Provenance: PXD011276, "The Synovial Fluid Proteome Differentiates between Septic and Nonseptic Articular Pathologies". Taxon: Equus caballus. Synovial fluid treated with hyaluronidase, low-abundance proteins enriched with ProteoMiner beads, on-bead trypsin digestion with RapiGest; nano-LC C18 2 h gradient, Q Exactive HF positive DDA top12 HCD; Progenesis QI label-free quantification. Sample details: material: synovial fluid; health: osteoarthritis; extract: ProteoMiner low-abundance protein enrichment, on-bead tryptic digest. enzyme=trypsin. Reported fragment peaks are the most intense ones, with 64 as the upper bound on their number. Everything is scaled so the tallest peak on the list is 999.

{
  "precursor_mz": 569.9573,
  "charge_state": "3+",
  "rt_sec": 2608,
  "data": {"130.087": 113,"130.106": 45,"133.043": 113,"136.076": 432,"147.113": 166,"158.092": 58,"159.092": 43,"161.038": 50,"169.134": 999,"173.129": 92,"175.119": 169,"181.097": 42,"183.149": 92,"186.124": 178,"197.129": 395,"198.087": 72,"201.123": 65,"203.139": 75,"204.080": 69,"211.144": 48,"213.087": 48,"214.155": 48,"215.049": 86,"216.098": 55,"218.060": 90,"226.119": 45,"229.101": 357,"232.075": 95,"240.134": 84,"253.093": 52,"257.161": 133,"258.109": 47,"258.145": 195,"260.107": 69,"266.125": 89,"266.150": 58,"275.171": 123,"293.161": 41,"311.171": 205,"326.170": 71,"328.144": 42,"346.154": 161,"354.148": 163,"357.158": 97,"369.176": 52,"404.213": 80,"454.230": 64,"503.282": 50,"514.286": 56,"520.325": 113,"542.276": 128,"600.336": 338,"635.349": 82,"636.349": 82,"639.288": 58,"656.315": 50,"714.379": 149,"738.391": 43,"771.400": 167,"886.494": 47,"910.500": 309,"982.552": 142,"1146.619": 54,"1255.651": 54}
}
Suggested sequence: C[+39.9949]LPVC[+57.0215]GKPVNPVEQK - more likely than not, 70%; or something else - less likely, 30%
Ion assignments:
147.113 y1 +K
275.171 y2 +Q
404.213 y3 +E
503.282 y4 +V
600.336 y5 +P
714.379 y6 +N
910.500 y8 +PV
1255.651 y11 +C[+57.0215]GK
354.148 b3 +C[+39.9949]LP
130.087 y1-NH3
257.161 y2-H2O
258.145 y2-NH3
229.101 a2
311.171 internal PVN
326.170 internal PVE
346.154 internal C[+57.0215]GK
357.158 internal PVC[+57.0215]
454.230 internal PVEQ
542.276 internal PVC[+57.0215]GK
133.043 immonium C(cam)